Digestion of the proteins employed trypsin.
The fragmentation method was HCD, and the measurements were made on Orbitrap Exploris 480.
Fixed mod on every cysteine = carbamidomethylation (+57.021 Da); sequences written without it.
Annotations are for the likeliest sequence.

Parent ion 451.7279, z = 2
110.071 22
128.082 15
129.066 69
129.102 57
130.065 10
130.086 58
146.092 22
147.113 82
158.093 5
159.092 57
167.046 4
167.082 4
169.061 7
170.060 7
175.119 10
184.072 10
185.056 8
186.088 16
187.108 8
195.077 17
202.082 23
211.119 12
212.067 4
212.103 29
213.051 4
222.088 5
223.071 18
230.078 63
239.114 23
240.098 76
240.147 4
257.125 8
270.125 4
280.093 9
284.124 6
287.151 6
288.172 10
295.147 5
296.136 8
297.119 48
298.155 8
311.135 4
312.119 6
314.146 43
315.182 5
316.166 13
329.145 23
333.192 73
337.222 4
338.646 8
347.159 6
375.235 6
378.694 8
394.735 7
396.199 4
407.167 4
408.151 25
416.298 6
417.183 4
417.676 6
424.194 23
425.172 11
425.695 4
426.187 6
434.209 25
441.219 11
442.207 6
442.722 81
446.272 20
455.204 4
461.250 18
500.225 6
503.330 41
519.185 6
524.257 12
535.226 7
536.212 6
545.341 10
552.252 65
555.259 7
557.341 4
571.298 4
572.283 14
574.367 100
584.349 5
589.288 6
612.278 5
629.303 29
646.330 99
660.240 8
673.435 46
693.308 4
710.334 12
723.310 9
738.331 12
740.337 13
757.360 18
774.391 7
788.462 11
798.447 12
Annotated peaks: 147.113 y1 +K | 333.192 y2 +W | 461.250 y3 +Q | 646.330 y5 +GQ | 774.391 y6 +Q | 257.125 b2 +QQ | 314.146 b3 +G | 442.207 b4 +Q | 129.102 y1-H2O | 130.086 y1-NH3 | 315.182 y2-H2O | 316.166 y2-NH3 | 571.298 y4-H2O | 572.283 y4-NH3 | 629.303 y5-NH3 | 757.360 y6-NH3 | 239.114 b2-H2O | 240.098 b2-NH3 | 296.136 b3-H2O | 297.119 b3-NH3 | 424.194 b4-H2O | 552.252 b5-H2O | 738.331 b6-H2O | 442.722 p-H2O^2+ | 158.093 internal QG-CO | 186.088 internal QG | 500.225 internal GQQW | 159.092 Imm-W
Best match: QQGQQWK
Confidence: secure
PTMs: none
Formula: C39H59N13O12
Theoretical neutral mass: 901.4406 Da
Mass error: +0.7 ppm
Matched intensity: 50%
Backbone bonds with an ion: 6 of 6
Order not fixed by the main ion series: none